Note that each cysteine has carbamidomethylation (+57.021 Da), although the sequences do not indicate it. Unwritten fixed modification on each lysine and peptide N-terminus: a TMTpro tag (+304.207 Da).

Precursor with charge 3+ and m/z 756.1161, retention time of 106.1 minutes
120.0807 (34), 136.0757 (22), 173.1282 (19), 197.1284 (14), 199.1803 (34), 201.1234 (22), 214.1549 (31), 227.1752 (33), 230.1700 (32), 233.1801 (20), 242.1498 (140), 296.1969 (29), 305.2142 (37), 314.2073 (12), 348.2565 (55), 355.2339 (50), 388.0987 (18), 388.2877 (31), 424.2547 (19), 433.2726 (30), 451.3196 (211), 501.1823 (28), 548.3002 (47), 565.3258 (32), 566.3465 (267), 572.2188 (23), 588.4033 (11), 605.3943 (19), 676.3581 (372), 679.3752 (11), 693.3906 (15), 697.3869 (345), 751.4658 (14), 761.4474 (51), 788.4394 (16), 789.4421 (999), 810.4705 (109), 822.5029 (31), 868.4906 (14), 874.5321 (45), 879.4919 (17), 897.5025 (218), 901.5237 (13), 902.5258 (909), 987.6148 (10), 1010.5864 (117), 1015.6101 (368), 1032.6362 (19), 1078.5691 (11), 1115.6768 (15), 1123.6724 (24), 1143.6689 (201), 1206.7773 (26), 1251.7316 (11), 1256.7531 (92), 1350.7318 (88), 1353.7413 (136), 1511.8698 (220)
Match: QDQLILQIISLMDK
Conf.: 99%
Modifications: only the fixed ones
Elemental formula: C89[13C]14H178N20[15N]4O29S
Theoretical neutral mass: 2265.3263 Da
Matched intensity: 84%
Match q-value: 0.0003
Species: Rattus norvegicus
Residues whose order the peaks leave open: none
What each peak is:
ion	m/z
b4	789.4421
b5	902.5258
b3	676.3581
b6	1015.6101
y3	697.3869
y2	566.3465
y5	897.5025
y1	451.3196
b7	1143.6689
int QL	242.1498
y6	1010.5864
y4	810.4705
b8	1256.7531
a4	761.4474
int QLI	355.2339
b2	548.3002
a5	874.5321
tag ion	305.2142
int LI-28	199.1803
int LI	227.1752
int QL-28	214.1549
b1	433.2726
int IIS-18	296.1969
y7	1123.6724
int IS	201.1234
int IS-28	173.1282
y5-18	879.4919
a7	1115.6768
int IIS	314.2073
y8	1251.7316
y3-18	679.3752
a6	987.6148

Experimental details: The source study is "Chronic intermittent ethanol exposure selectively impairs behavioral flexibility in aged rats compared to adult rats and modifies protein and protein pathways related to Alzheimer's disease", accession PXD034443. The sample material stems from Rattus norvegicus. The proteins underwent trypsin digestion. Run on Q Exactive HF.